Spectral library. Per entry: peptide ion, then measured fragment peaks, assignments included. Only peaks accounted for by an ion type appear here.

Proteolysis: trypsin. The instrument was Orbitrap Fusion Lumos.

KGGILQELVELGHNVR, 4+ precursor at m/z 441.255
peak_mz=158.092 | int=4 | ann=y1-NH3; peak_mz=175.118 | int=9 | ann=y1; peak_mz=185.164 | int=13 | ann=LV-CO internal; peak_mz=201.123 | int=8 | ann=VE-CO internal; peak_mz=213.159 | int=8 | ann=LV internal;
peak_mz=215.138 | int=14 | ann=EL-CO internal; peak_mz=225.124 | int=5 | ann=EL-H2O internal; peak_mz=228.133 | int=6 | ann=GGI internal; peak_mz=229.118 | int=16 | ann=VE internal; peak_mz=243.135 | int=8 | ann=EL internal;
peak_mz=263.147 | int=7 | ann=y4²⁺; peak_mz=274.187 | int=4 | ann=y2; peak_mz=324.191 | int=5 | ann=ELV-H2O internal; peak_mz=328.234 | int=16 | ann=a4; peak_mz=339.203 | int=4 | ann=b4-NH3;
peak_mz=341.216 | int=4 | ann=GGIL internal; peak_mz=342.201 | int=5 | ann=ELV internal; peak_mz=356.229 | int=50 | ann=b4; peak_mz=388.229 | int=14 | ann=y3; peak_mz=469.312 | int=36 | ann=b5;
peak_mz=525.287 | int=19 | ann=y4; peak_mz=580.343 | int=7 | ann=b6-NH3; peak_mz=582.309 | int=100 | ann=y5; peak_mz=597.370 | int=7 | ann=b6; peak_mz=695.391 | int=87 | ann=y6;
peak_mz=709.389 | int=3 | ann=b7-NH3; peak_mz=726.411 | int=21 | ann=b7; peak_mz=806.424 | int=55 | ann=y7-H2O; peak_mz=824.436 | int=97 | ann=y7; peak_mz=923.504 | int=60 | ann=y8;
peak_mz=1036.589 | int=10 | ann=y9
P(correct): 0.99

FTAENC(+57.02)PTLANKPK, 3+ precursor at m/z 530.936
peak_mz=145.097 | int=5 | ann=TA-CO internal; peak_mz=147.113 | int=6 | ann=y1; peak_mz=171.113 | int=5 | ann=PT-CO internal; peak_mz=173.092 | int=10 | ann=TA internal; peak_mz=199.108 | int=3 | ann=PT internal;
peak_mz=201.087 | int=8 | ann=AE internal; peak_mz=221.128 | int=33 | ann=a2; peak_mz=226.082 | int=4 | ann=EN-H2O internal; peak_mz=226.155 | int=8 | ann=y2-H2O; peak_mz=231.113 | int=11 | ann=b2-H2O;
peak_mz=243.144 | int=6 | ann=NK internal; peak_mz=244.093 | int=4 | ann=EN internal; peak_mz=244.166 | int=27 | ann=y2; peak_mz=249.124 | int=13 | ann=b2; peak_mz=275.081 | int=9 | ann=NC(+57.02) internal;
peak_mz=302.148 | int=7 | ann=b3-H2O; peak_mz=314.181 | int=4 | ann=ANK internal; peak_mz=315.130 | int=9 | ann=AEN internal; peak_mz=372.261 | int=6 | ann=y3; peak_mz=475.161 | int=7 | ann=AENC(+57.02) internal;
peak_mz=486.304 | int=10 | ann=y4; peak_mz=497.271 | int=5 | ann=PTLAN internal; peak_mz=557.341 | int=37 | ann=y5; peak_mz=625.367 | int=14 | ann=PTLANK internal; peak_mz=670.428 | int=25 | ann=y6;
peak_mz=723.279 | int=6 | ann=b6; peak_mz=771.470 | int=19 | ann=y7; peak_mz=850.514 | int=16 | ann=y8-H2O; peak_mz=868.524 | int=100 | ann=y8; peak_mz=1028.556 | int=26 | ann=y9;
peak_mz=1125.567 | int=4 | ann=y10-NH3; peak_mz=1142.593 | int=19 | ann=y10; peak_mz=1253.636 | int=8 | ann=y11-H2O; peak_mz=1271.639 | int=10 | ann=y11; peak_mz=1324.656 | int=6 | ann=y12-H2O;
peak_mz=1342.673 | int=20 | ann=y12; peak_mz=1443.726 | int=11 | ann=y13
P(correct): 0.99

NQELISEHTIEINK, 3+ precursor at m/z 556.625
peak_mz=147.113 | int=18 | ann=y1; peak_mz=215.140 | int=14 | ann=TI internal; peak_mz=226.083 | int=20 | ann=b2-NH3; peak_mz=243.110 | int=14 | ann=b2; peak_mz=244.131 | int=10 | ann=y2-NH3;
peak_mz=261.157 | int=25 | ann=y2; peak_mz=372.152 | int=7 | ann=b3; peak_mz=374.243 | int=10 | ann=y3; peak_mz=418.737 | int=8 | ann=y7-H2O²⁺; peak_mz=485.272 | int=17 | ann=y4-H2O;
peak_mz=503.278 | int=11 | ann=y4; peak_mz=574.301 | int=7 | ann=b10-H2O²⁺; peak_mz=616.372 | int=15 | ann=y5; peak_mz=717.420 | int=25 | ann=y6; peak_mz=854.472 | int=47 | ann=y7;
peak_mz=983.516 | int=14 | ann=y8; peak_mz=1052.545 | int=30 | ann=y9-H2O; peak_mz=1070.558 | int=100 | ann=y9; peak_mz=1165.619 | int=11 | ann=y10-H2O; peak_mz=1183.640 | int=49 | ann=y10;
peak_mz=1278.711 | int=7 | ann=y11-H2O; peak_mz=1296.725 | int=34 | ann=y11; peak_mz=1407.753 | int=17 | ann=y12-H2O; peak_mz=1425.761 | int=16 | ann=y12; peak_mz=1535.811 | int=12 | ann=y13-H2O
P(correct): 0.99

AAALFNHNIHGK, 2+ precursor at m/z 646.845
peak_mz=120.081 | int=8 | ann=F immonium; peak_mz=129.103 | int=16 | ann=y1-H2O; peak_mz=130.087 | int=6 | ann=y1-NH3; peak_mz=143.082 | int=39 | ann=b2; peak_mz=147.113 | int=14 | ann=y1;
peak_mz=204.135 | int=35 | ann=y2; peak_mz=214.119 | int=72 | ann=b3; peak_mz=252.109 | int=8 | ann=NH internal; peak_mz=256.167 | int=8 | ann=AAL internal; peak_mz=299.209 | int=13 | ann=a4;
peak_mz=327.206 | int=10 | ann=b4; peak_mz=341.195 | int=39 | ann=y3; peak_mz=365.196 | int=10 | ann=HNI internal; peak_mz=454.280 | int=10 | ann=y4; peak_mz=568.322 | int=25 | ann=y5;
peak_mz=705.385 | int=26 | ann=y6; peak_mz=725.375 | int=8 | ann=b7; peak_mz=802.400 | int=8 | ann=y7-NH3; peak_mz=819.425 | int=35 | ann=y7; peak_mz=839.420 | int=23 | ann=b8;
peak_mz=935.465 | int=6 | ann=b9-NH3; peak_mz=949.471 | int=23 | ann=y8-NH3; peak_mz=952.507 | int=24 | ann=b9; peak_mz=966.499 | int=100 | ann=y8; peak_mz=1079.587 | int=42 | ann=y9;
peak_mz=1150.627 | int=35 | ann=y10; peak_mz=1221.662 | int=14 | ann=y11
P(correct): 0.99

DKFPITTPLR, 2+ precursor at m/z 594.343
peak_mz=120.081 | int=5 | ann=F immonium; peak_mz=175.119 | int=6 | ann=y1; peak_mz=226.119 | int=8 | ann=b2-H2O; peak_mz=244.129 | int=10 | ann=b2; peak_mz=288.204 | int=5 | ann=y2;
peak_mz=373.188 | int=7 | ann=b3-H2O; peak_mz=391.198 | int=16 | ann=b3; peak_mz=587.352 | int=8 | ann=y5; peak_mz=700.433 | int=7 | ann=y6; peak_mz=702.378 | int=11 | ann=b6;
peak_mz=797.487 | int=100 | ann=y7; peak_mz=944.549 | int=30 | ann=y8
P(correct): 0.99

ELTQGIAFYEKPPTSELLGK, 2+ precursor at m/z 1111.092
peak_mz=204.134 | int=12 | ann=y2; peak_mz=215.139 | int=12 | ann=a2; peak_mz=225.123 | int=4 | ann=b2-H2O; peak_mz=230.113 | int=10 | ann=TQ internal; peak_mz=243.134 | int=8 | ann=b2;
peak_mz=287.135 | int=10 | ann=TQG internal; peak_mz=296.161 | int=3 | ann=PPT internal; peak_mz=317.218 | int=8 | ann=y3; peak_mz=325.187 | int=4 | ann=LTQ-H2O internal; peak_mz=326.172 | int=8 | ann=b3-H2O;
peak_mz=343.197 | int=3 | ann=LTQ internal; peak_mz=355.197 | int=3 | ann=EKP internal; peak_mz=383.191 | int=6 | ann=PPTS internal; peak_mz=400.219 | int=4 | ann=LTQG internal; peak_mz=430.303 | int=5 | ann=y4;
peak_mz=454.233 | int=5 | ann=b4-H2O; peak_mz=511.250 | int=14 | ann=b5-H2O; peak_mz=512.240 | int=22 | ann=b5-NH3; peak_mz=529.263 | int=13 | ann=b5; peak_mz=614.353 | int=4 | ann=a6;
peak_mz=624.334 | int=6 | ann=b6-H2O; peak_mz=625.322 | int=24 | ann=b6-NH3; peak_mz=642.344 | int=6 | ann=b6; peak_mz=646.377 | int=3 | ann=y6; peak_mz=695.371 | int=4 | ann=b7-H2O;
peak_mz=844.476 | int=11 | ann=y8; peak_mz=923.518 | int=9 | ann=y9-H2O; peak_mz=941.530 | int=100 | ann=y9; peak_mz=1069.626 | int=14 | ann=y10; peak_mz=1198.664 | int=4 | ann=y11;
peak_mz=1199.677 | int=6 | ann=y11 13C; peak_mz=1361.718 | int=6 | ann=y12; peak_mz=1377.718 | int=3 | ann=b12; peak_mz=1508.802 | int=8 | ann=y13; peak_mz=1509.805 | int=11 | ann=y13 13C;
peak_mz=1579.847 | int=4 | ann=y14
P(correct): 0.99